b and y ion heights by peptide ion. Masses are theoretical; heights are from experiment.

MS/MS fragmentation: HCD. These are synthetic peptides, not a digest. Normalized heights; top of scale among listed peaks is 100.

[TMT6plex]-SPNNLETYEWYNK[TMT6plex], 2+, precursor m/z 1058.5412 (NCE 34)
317.2022 / 100 b1
376.2757 / 46 y1
490.3187 / 52 y2
528.2979 / 17 b3
642.3409 / 28 b4
653.3820 / 40 y3
755.4249 / 22 b5
839.4613 / 56 y4
884.4675 / 38 b6
900.4437 / 13 y12^2
968.5039 / 29 y5
985.5152 / 24 b7
1131.5673 / 33 y6
1148.5785 / 15 b8
1232.6149 / 37 y7
1277.6211 / 38 b9
1361.6575 / 19 y8

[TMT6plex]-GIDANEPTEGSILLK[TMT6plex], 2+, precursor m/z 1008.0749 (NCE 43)
287.1917 / 54 b1
376.2757 / 61 y1
400.2757 / 24 b2
489.3598 / 28 y2
515.3027 / 100 b3
586.3398 / 19 b4
602.4438 / 17 y3
700.3827 / 31 b5
715.5280 / 4 y4
829.4253 / 29 b6
859.5814 / 6 y6
926.4781 / 2 b7
988.6240 / 2 y7
1027.5258 / 2 b8
1156.5684 / 2 b9
1186.7245 / 5 y9
1213.5898 / 3 b10
1300.6218 / 4 b11

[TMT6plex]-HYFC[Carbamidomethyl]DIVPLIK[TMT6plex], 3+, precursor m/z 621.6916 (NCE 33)
339.1841 / 2 b3^2
350.2520 / 28 y4^2
367.2291 / 4 b1
376.2757 / 16 y1
399.7862 / 2 y5^2
419.1994 / 5 b4^2
476.7129 / 100 b5^2
489.3598 / 24 y2
530.2924 / 4 b2
533.2549 / 9 b6^2
582.7891 / 1 b7^2
602.4438 / 7 y3
677.3608 / 4 b3
699.4966 / 48 y4
798.5651 / 2 y5
952.4185 / 12 b5
1065.5026 / 6 b6
1164.5709 / 5 b7